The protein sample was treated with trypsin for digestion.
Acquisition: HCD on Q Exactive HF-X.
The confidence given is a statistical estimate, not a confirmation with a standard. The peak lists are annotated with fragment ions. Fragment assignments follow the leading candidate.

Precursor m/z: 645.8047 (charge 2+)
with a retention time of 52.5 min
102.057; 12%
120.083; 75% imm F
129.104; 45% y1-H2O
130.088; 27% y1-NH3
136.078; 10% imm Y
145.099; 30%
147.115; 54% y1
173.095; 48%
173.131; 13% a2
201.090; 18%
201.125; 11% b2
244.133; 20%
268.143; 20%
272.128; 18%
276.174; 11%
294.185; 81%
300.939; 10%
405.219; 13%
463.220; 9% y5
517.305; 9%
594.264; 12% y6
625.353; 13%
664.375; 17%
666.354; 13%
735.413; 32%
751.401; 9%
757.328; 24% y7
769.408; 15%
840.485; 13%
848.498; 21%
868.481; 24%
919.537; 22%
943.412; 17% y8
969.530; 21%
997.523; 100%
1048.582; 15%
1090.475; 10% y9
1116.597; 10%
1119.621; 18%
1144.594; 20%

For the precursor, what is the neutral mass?
By the relation M = (m/z − 1.00728) × 2, M is 1289.595 Da.

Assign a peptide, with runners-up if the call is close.
* VTFWYMGDGSK, probability 99%
Likely also present: TAAEALAFAEAVK [z=2] - 173.10 = b2 | 244.13 = b3 | 517.31 = y5 | 664.38 = y6 | 735.41 = y7 | 848.50 = y8 | 919.54 = y9 | 1048.58 = y10 | 1119.62 = y11